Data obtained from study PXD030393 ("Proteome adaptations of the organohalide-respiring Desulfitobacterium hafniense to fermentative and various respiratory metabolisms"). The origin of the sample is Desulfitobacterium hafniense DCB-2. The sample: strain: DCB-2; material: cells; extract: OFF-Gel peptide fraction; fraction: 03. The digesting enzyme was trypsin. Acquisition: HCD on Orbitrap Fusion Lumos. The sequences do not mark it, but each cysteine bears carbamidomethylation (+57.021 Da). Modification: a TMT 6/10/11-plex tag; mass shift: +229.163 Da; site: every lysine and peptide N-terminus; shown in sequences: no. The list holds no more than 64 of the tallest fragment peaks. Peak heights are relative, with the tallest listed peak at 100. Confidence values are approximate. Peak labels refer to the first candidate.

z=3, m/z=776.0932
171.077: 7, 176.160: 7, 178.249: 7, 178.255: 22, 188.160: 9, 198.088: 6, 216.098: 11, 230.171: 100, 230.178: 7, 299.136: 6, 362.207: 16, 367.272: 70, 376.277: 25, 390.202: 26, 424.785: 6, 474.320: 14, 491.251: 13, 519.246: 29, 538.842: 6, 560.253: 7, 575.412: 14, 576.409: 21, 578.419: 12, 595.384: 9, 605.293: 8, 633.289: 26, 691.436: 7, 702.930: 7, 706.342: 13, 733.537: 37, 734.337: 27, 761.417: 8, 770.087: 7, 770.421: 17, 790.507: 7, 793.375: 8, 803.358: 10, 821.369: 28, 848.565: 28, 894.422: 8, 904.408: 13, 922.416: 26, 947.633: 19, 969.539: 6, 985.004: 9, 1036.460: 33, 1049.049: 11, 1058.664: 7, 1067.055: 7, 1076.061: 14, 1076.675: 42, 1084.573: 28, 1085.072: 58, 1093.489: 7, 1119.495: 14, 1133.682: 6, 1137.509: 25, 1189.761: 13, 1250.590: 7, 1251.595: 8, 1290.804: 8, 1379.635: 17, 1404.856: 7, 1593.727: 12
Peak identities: 198.088 [internal NT-H2O] | 216.098 [internal NT] | 230.171 [whole tag] | 362.207 [a1] | 367.272 [y2²⁺] | 376.277 [y1] | 390.202 [b1] | 424.785 [y3²⁺] | 474.320 [y4²⁺] | 491.251 [a2] | 519.246 [b2] | 538.842 [y5²⁺] | 595.384 [y6²⁺] | 605.293 [a3] | 633.289 [b3] | 702.930 [y8²⁺] | 706.342 [a4] | 733.537 [y2] | 734.337 [b4] | 770.087 [precursor-H2O³⁺] | 770.421 [precursor-NH3³⁺] | 793.375 [a5] | 803.358 [b5-H2O] | 821.369 [b5] | 848.565 [y3] | 894.422 [a6] | 904.408 [b6-H2O] | 922.416 [b6] | 947.633 [y4] | 1036.460 [b7] | 1058.664 [y5-H2O] | 1076.675 [y5] | 1119.495 [b8-H2O] | 1137.509 [b8] | 1189.761 [y6] | 1250.590 [b9] | 1251.595 [b9+i] | 1290.804 [y7] | 1379.635 [b10] | 1404.856 [y8] | 1593.727 [b12]
Suggested sequence: CENTSTNTIEVDKK, 99%
Error: +5.3 ppm
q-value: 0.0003
Order taken from the database: none